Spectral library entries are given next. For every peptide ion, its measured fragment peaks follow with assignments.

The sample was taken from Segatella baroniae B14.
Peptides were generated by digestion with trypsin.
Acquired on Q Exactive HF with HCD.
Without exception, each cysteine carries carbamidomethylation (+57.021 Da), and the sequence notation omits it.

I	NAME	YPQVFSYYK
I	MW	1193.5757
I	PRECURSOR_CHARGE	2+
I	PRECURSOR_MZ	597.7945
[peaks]
84.045 <11> imm Q-NH3
84.081 <25> imm K-NH3
86.097 <31>
91.054 <8>
101.071 <16> imm Q
115.087 <11>
119.049 <6>
120.081 <23> imm F
129.102 <38> y1-H2O
130.086 <19> y1-NH3
136.076 <100> imm Y
147.044 <6>
147.113 <33> y1
159.091 <17>
171.076 <4>
175.119 <3>
183.113 <7>
198.124 <9> PQ-CO internal
200.139 <6> QV-CO internal
207.081 <3>
207.112 <5>
226.118 <45> PQ internal
228.134 <5> QV internal
233.128 <17> a2
234.146 <9>
235.074 <7>
251.101 <5> SY internal
261.123 <9> b2
292.166 <4> y2-H2O
310.176 <25> y2
325.187 <19> PQV internal
345.155 <5>
347.229 <5>
351.207 <4>
352.210 <9>
364.117 <5>
380.155 <5>
389.180 <7> b3
398.168 <4> FSY internal
427.197 <4>
451.241 <5>
458.732 <8> y7-H2O(2+)
472.258 <6> PQVF internal
473.241 <10> y3
488.252 <4> b4
507.749 <19> y8-NH3(2+)
516.263 <56> y8(2+)
557.263 <3>
560.270 <20> y4
561.281 <3>
590.259 <4>
607.290 <5>
704.339 <7> b6-H2O
707.338 <36> y5
717.416 <6>
722.349 <6> b6
736.401 <6>
806.407 <46> y6
830.508 <5>
849.481 <4>
916.459 <5> y7-H2O
917.442 <20> y7-NH3
934.466 <29> y7
1031.517 <14> y8
//
ID confidence: 0.99

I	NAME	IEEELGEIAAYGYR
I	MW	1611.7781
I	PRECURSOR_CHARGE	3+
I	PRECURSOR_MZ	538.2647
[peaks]
115.087 <5> AA-CO internal
119.049 <3>
120.081 <4>
129.102 <3>
130.050 <3>
136.076 <34> imm Y
143.081 <3> AA internal
157.134 <3> IA-CO internal
158.092 <6> y1-NH3
170.045 <4>
175.119 <15> y1
185.128 <4> IA internal
187.071 <13> GE internal
193.097 <5> YG-CO internal
197.128 <4>
207.113 <6> AY-CO internal
215.139 <12> a2
221.092 <4> YG internal
235.108 <3> AY internal
241.081 <7> EE-H2O internal
243.134 <17> b2
254.149 <3>
259.092 <11> EE internal
279.637 <4> y4(2+)
299.061 <3>
300.155 <13> ELG internal
301.059 <5>
321.156 <7> y2-NH3
338.180 <5> y2
354.166 <6> b3-H2O
370.124 <6> EEE-H2O internal
372.176 <12> b3
378.176 <8> y3-NH3
388.134 <10> EEE internal
395.203 <46> y3
411.187 <8>
413.240 <4> LGEI internal
417.034 <3>
429.197 <8> EELG internal
456.200 <3>
483.207 <6> b4-H2O
501.218 <16> b4
524.279 <3>
540.230 <9>
541.239 <10> y4-NH3
542.277 <4>
558.266 <85> y4
612.276 <4> y5-NH3
614.303 <7> b5
629.303 <98> y5
643.332 <3> a6
653.314 <4> b6-H2O
669.271 <5>
671.324 <12> b6
687.282 <12>
700.340 <100> y6
755.349 <3>
772.373 <6> a7
782.358 <7> b7-H2O
800.366 <34> b7
813.424 <15> y7
913.451 <5> b8
942.456 <3>
999.488 <6> y9
//
ID confidence: 0.99